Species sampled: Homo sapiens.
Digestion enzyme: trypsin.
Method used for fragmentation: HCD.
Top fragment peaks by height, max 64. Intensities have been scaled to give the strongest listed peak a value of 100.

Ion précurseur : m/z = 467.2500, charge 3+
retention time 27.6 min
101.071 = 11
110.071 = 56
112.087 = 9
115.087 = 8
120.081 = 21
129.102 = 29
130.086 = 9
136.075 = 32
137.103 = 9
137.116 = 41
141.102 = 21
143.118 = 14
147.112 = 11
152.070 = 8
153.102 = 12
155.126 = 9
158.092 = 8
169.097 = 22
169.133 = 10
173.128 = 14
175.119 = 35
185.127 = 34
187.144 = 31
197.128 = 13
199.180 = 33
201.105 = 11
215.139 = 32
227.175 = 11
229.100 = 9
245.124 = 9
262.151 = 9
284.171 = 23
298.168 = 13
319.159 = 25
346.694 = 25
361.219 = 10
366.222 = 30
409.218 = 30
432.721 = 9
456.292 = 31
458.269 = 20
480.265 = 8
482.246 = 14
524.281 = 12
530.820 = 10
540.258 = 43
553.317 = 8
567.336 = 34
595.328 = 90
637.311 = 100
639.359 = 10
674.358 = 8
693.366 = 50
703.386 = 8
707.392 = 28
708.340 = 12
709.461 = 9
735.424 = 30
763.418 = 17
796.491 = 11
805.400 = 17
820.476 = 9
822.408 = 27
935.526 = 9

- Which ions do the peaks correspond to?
  637.311 = y5 | 595.328 = b5 | 110.071 = H immonium | 540.258 = y4 | 175.119 = y1 | 567.336 = a5 | 735.424 = a7 | 409.218 = y3 | 319.159 = y5^2 | 346.694 = b6^2 | 120.081 = F immonium | 458.269 = int RTSL | 805.400 = y7 | 763.418 = b7 | 482.246 = b4 | 298.168 = b5^2 | 262.151 = y2 | 112.087 = R-NH3 immonium | 245.124 = y2-NH3 | 158.092 = y1-NH3

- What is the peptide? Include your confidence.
  HRTSLPAPMFSR
Assignment confidence: fairly high

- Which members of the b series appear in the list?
  b4, b5, b6 and b7.